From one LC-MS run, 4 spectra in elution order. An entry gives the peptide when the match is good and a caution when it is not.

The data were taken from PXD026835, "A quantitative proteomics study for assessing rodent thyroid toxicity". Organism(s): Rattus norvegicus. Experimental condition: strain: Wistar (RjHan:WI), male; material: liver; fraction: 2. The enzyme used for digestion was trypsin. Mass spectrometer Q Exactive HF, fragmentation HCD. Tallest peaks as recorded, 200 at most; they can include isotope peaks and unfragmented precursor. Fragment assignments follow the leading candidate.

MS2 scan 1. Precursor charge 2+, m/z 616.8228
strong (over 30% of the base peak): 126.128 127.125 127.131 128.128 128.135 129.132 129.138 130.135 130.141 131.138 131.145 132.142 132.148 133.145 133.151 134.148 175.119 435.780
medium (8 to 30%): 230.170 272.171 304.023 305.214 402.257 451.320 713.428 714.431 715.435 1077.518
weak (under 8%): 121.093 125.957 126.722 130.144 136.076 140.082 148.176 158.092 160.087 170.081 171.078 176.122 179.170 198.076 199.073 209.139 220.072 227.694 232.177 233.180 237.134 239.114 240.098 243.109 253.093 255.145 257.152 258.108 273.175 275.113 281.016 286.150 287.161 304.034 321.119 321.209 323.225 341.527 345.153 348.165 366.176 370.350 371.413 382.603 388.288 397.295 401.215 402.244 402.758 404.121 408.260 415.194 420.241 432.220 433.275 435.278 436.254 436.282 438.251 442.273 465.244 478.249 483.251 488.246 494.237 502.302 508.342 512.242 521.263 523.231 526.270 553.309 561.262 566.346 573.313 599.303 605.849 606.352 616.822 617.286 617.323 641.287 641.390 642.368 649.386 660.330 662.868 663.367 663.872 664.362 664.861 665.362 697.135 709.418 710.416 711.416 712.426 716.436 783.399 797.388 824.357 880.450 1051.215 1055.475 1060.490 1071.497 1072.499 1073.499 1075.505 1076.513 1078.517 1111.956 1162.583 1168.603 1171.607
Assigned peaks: 175.119 = y1+ | 432.220 = y3+ | 561.262 = y4+ | 660.330 = y5+ | 797.388 = y6+ | 436.254 = b1+ | 573.313 = b2+ | 401.215 = b4++ | 465.244 = b5++ | 158.092 = y1-NH3+ | 286.150 = y2-H2O+ | 415.194 = y3-NH3+ | 408.260 = a1+ | 616.822 = prec++ | 305.214 = whole tag | 126.128 = reporter | 127.125 = reporter | 127.131 = reporter | 128.128 = reporter | 128.135 = reporter | 129.132 = reporter | 129.138 = reporter | 130.135 = reporter | 130.141 = reporter | 130.144 = reporter | 131.138 = reporter | 131.145 = reporter | 132.142 = reporter | 132.148 = reporter | 133.145 = reporter | 133.151 = reporter | 134.148 = reporter | 176.122 = y1+ iso1 | 617.323 = prec++ iso1
Possible peptides: {"(+304.21)-MHVEQER": "about even, 55%"}
Observed mass: 1231.631 Da

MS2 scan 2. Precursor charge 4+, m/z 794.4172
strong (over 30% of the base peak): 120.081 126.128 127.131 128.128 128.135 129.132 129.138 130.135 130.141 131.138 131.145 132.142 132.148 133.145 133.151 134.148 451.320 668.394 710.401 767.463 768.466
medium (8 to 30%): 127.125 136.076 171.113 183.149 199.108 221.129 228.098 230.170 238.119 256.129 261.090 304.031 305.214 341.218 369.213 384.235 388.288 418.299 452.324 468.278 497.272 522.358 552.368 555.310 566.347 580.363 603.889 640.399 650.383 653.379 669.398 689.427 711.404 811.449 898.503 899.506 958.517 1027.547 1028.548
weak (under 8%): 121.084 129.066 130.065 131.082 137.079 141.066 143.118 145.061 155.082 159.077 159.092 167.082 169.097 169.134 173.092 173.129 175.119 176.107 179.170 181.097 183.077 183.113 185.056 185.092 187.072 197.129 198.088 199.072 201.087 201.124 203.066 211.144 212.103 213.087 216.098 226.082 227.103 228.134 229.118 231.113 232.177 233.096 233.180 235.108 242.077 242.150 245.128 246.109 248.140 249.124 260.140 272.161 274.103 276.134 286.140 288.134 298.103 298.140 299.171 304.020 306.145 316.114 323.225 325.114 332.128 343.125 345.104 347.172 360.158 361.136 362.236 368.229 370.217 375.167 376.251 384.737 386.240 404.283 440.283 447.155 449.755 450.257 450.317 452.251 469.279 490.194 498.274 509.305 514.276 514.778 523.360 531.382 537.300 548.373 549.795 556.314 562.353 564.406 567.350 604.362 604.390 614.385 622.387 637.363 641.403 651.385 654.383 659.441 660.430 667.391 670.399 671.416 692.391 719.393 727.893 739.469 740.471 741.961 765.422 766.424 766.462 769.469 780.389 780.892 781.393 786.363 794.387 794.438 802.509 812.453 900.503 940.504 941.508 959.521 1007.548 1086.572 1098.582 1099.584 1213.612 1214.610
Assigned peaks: no ion series assigned
Possible peptides: unknown
Observed mass: 3173.640 Da

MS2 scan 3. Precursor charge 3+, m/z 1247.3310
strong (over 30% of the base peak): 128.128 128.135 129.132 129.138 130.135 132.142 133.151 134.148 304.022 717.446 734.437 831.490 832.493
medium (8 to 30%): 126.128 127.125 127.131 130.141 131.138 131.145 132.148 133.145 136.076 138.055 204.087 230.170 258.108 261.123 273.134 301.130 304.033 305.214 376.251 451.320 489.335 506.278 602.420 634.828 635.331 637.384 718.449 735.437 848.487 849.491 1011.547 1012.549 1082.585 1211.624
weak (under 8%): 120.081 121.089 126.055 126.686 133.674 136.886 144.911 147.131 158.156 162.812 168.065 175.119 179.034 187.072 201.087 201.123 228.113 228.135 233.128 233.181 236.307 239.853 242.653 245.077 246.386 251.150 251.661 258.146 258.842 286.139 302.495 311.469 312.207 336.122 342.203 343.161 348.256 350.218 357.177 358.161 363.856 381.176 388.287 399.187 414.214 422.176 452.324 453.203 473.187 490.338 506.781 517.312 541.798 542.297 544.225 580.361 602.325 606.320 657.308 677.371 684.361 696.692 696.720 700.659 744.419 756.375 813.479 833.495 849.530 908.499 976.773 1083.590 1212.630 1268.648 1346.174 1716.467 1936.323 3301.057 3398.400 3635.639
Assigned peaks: 451.320 = y1+ | 580.361 = y2+ | 637.384 = y3+ | 734.437 = y4+ | 831.490 = y5+ | 376.251 = b1+ | 489.335 = b2+ | 602.420 = b3+ | 717.446 = b4+ | 848.487 = b5+ | 1011.547 = b6+ | 1082.585 = b7+ | 1211.624 = b8+ | 1268.648 = b9+ | 813.479 = y5-H2O+ | 348.256 = a1+ | 187.072 = int(EG) | 201.087 = int(AE) | 228.135 = int(GVA) | 233.128 = int(YP-CO) | 245.077 = int(DE) | 251.150 = int(LH) | 258.108 = int(AEG) | 261.123 = int(YP) | 273.134 = int(HY-CO) | 286.139 = int(EGV) | 301.130 = int(HY) | 342.203 = int(LID) | 343.161 = int(GVAD) | 350.218 = int(VLH) | 357.177 = int(AEGV) | 358.161 = int(LDE) | 381.176 = int(PPGE) | 414.214 = int(LHY) | 473.187 = int(DLDE) | 136.076 = imm. Y | 305.214 = whole tag | 126.128 = reporter | 127.125 = reporter | 127.131 = reporter | 128.128 = reporter | 128.135 = reporter | 129.132 = reporter | 129.138 = reporter | 130.135 = reporter | 130.141 = reporter | 131.138 = reporter | 131.145 = reporter | 132.142 = reporter | 132.148 = reporter | 133.145 = reporter | 133.151 = reporter | 134.148 = reporter | 452.324 = y1+ iso1 | 490.338 = b2+ iso1 | 718.449 = b4+ iso1 | 735.437 = y4+ iso1 | 832.493 = y5+ iso1 | 833.495 = y5+ iso2 | 849.491 = b5+ iso1 | 1012.549 = b6+ iso1 | 1083.590 = b7+ iso1 | 1212.630 = b8+ iso1
Possible peptides: {"(+304.21)-ALIDMYAEGVADLDEIVLHYPYIPPGEK(+304.21)": "almost certain, 99%"}
Molecular formula: C161[13C]14H269N33[15N]4O50S
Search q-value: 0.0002
Taxon: Rattus norvegicus
Observed mass: 3738.971 Da
Residues the ladder does not order: V10-I23

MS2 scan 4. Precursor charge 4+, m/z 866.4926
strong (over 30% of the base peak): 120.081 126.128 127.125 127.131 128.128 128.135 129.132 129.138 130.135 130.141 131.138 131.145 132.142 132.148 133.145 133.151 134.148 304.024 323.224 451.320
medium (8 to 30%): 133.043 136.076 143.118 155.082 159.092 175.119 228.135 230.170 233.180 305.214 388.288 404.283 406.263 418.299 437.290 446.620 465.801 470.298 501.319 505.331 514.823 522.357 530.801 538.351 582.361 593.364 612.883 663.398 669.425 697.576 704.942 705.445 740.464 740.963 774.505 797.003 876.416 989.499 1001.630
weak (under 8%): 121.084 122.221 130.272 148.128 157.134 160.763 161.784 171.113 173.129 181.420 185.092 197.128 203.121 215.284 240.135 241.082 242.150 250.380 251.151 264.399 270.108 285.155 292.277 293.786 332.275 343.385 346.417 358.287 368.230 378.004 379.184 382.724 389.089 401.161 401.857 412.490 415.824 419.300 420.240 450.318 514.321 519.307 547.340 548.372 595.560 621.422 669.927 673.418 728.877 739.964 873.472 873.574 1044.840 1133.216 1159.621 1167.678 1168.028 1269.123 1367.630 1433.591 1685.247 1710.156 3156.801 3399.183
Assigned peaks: 175.119 = y1+ | 876.416 = y7+ | 989.499 = y8+ | 514.823 = b3++ | 612.883 = b5++ | 669.425 = b6++ | 704.942 = b7++ | 740.464 = b8++ | 797.003 = b9++ | 133.043 = imm. C(cam) | 136.076 = imm. Y | 305.214 = whole tag | 126.128 = reporter | 127.125 = reporter | 127.131 = reporter | 128.128 = reporter | 128.135 = reporter | 129.132 = reporter | 129.138 = reporter | 130.135 = reporter | 130.141 = reporter | 131.138 = reporter | 131.145 = reporter | 132.142 = reporter | 132.148 = reporter | 133.145 = reporter | 133.151 = reporter | 134.148 = reporter | 669.927 = b6++ iso1 | 705.445 = b7++ iso1 | 740.963 = b8++ iso1
Possible peptides: {"(+304.21)-YQK(+304.21)PVLAAIQGVALGGGLELALGC(+57.02)HYR": "highly likely, 90%"}
Molecular formula: C145[13C]14H258N38[15N]4O41S
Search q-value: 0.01
Taxon: Rattus norvegicus
Observed mass: 3461.941 Da
Residues the ladder does not order: Y1-K3, P4-V5, Q10-E19, A21-Y26